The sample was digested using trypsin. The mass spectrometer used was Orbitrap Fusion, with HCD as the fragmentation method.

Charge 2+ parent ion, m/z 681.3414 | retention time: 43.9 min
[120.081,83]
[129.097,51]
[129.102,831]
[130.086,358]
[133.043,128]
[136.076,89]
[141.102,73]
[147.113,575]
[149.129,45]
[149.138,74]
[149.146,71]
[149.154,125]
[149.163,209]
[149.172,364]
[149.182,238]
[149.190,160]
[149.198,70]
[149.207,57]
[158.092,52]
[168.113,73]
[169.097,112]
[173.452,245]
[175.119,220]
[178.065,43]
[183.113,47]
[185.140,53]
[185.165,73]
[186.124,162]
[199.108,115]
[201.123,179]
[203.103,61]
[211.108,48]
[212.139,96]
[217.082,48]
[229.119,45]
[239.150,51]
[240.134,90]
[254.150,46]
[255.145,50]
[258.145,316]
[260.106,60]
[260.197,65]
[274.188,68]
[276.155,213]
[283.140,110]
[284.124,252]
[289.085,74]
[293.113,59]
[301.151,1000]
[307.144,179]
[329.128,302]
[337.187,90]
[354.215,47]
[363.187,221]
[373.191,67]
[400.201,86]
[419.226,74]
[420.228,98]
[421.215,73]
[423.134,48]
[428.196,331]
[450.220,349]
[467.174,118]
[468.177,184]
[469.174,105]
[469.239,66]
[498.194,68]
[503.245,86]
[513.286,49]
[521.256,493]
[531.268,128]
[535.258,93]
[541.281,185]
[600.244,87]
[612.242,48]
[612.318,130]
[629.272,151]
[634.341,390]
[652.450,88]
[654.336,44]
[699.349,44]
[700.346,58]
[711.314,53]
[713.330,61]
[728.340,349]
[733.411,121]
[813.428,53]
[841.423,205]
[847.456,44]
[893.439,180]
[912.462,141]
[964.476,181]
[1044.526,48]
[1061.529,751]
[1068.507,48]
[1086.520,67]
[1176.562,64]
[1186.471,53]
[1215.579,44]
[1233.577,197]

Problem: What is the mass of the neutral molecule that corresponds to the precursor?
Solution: 1360.668 Da, obtained as 2 × (m/z − 1.00728).

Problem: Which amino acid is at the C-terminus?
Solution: Lysine, K.

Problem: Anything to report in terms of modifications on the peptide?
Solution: Yes: carbamidomethylation on C6.

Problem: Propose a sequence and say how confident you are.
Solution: KGDPAC(cam)VIASSEK
Probability: 99%

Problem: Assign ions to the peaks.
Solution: 147.113 (y1), 276.155 (y2), 363.187 (y3), 450.220 (y4), 521.256 (y5), 634.341 (y6), 733.411 (y7), 893.439 (y8), 964.476 (y9), 1061.529 (y10), 531.268 (y10^2), 1176.562 (y11), 1233.577 (y12), 186.124 (b2), 301.151 (b3), 469.239 (b5), 629.272 (b6), 728.340 (b7), 841.423 (b8), 421.215 (b8^2), 912.462 (b9), 1086.520 (b11), 129.102 (y1-H2O), 130.086 (y1-NH3), 258.145 (y2-H2O), 503.245 (y5-H2O), 168.113 (b2-H2O), 169.097 (b2-NH3), 283.140 (b3-H2O), 284.124 (b3-NH3), 612.242 (b6-NH3), 711.314 (b7-NH3), 1068.507 (b11-H2O), 535.258 (b11-NH3^2), 700.346 (a7), 813.428 (a8), 217.082 (internal-SE), 260.106 (internal-C(cam)V), 329.128 (internal-PAC(cam)), 373.191 (internal-C(cam)VI), 428.196 (internal-PAC(cam)V), 541.281 (internal-PAC(cam)VI), 612.318 (internal-PAC(cam)VIA), 133.043 (imm. C(cam))

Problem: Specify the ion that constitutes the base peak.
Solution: For m/z 301.151, the assignment is b3: the first 3 residues (KGD), charge 1+.